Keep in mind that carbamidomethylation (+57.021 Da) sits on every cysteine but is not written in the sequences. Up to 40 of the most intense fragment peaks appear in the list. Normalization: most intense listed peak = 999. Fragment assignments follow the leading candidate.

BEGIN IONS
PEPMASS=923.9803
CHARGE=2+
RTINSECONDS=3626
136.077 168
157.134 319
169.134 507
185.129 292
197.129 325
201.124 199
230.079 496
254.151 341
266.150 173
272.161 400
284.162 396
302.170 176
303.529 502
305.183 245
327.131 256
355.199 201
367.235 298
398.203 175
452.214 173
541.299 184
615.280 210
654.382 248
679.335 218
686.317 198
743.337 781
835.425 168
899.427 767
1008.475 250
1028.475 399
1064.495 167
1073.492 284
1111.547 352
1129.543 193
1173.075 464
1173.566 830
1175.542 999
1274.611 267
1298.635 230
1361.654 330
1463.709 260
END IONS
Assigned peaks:
* 305.183 = y3
* 452.214 = y4
* 615.280 = y5
* 686.317 = y6
* 743.337 = y7
* 899.427 = y9
* 1028.475 = y10
* 1175.542 = y11
* 1274.611 = y12
* 1361.654 = y13
* 185.129 = b2
* 272.161 = b3
* 1111.547 = y11-CH4SO
* 254.151 = b3-H2O
* 367.235 = b4-H2O
* 654.382 = b7-H2O
* 157.134 = a2
* 201.124 = internal IS
* 284.162 = internal SLT-H2O
* 302.170 = internal SLT
* 136.077 = immonium Y
Hits:
1. AISLTSVFEGVGAYM[+15.9949]TGK (confidence 90%)
Mods: oxidation on M15; Calculated monoisotopic mass: 1845.9183 Da; Matched intensity: 56%; Bonds covered: 12 of 17; Residues the ladder does not order: A1-I2, L4-T5, G10-V11, T16-K18

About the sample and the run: In terms of species, the sample is from Cohnella sp. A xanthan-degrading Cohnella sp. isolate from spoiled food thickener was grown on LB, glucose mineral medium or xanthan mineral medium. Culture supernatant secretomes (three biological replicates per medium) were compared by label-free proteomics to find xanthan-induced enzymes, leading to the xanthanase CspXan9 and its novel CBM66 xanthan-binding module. Sample details: strain: 56 VKM B-36720; genome: JAZDQE000000000; material: culture supernatant (secretome); extract: in-gel tryptic digest. Proteins were subjected to digestion with trypsin. Fragmentation was carried out by HCD, with Q Exactive HF as the instrument.